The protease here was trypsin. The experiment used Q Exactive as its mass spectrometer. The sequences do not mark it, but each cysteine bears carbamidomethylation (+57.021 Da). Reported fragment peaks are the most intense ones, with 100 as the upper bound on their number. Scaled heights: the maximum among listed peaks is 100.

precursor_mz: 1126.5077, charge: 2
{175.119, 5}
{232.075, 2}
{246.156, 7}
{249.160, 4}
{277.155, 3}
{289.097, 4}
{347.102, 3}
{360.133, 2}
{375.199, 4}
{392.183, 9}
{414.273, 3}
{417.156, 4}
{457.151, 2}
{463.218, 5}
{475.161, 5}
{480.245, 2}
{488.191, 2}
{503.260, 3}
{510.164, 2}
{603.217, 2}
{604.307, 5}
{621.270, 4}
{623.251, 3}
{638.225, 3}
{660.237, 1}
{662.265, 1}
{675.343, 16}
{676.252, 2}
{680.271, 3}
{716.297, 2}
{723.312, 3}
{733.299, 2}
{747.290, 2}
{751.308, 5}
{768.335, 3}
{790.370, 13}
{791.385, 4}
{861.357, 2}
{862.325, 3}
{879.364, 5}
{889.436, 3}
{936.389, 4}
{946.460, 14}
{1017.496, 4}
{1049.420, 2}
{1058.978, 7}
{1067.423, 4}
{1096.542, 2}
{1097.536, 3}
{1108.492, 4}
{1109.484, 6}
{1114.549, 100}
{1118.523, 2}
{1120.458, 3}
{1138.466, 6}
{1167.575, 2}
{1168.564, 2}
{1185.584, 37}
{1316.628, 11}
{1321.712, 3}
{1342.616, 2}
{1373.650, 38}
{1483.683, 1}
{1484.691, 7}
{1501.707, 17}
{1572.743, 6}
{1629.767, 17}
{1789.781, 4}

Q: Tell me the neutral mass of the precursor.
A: With 1.00728 as the proton mass, (m/z − 1.00728) × 2 = 2251.001 Da.

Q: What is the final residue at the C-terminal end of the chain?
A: R, that is, arginine.

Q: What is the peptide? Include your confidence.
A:
1. YLDACGAQGMAPAGVDATQEAR (0.99)

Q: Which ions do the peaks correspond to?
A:
y11	1114.549
y14	1373.650
y12	1185.584
y17	1629.767
y15	1501.707
y6	675.343
y9	946.460
y7	790.370
y13	1316.628
b3	392.183
y2	246.156
y15-NH3	1484.691
y16	1572.743
b11	1138.466
b7	751.308
b4	463.218
b8	879.364
y1	175.119
y5	604.307
internal-CGAQ	417.156
internal-ACG	289.097
y10	1017.496
y18	1789.781
b10	1067.423
a2	249.160
b9	936.389
y3	375.199
y4	503.260
b2	277.155
b5	623.251
b11-H2O	1120.458
b6	680.271
y8	889.436
a7	723.312
internal-DAC	347.102
y11-H2O	1096.542
internal-ACGA	360.133
b7-H2O	733.299
internal-AC	232.075
b8-H2O	861.357
y12-NH3	1168.564
b10-H2O	1049.420
y12-H2O	1167.575
b6-H2O	662.265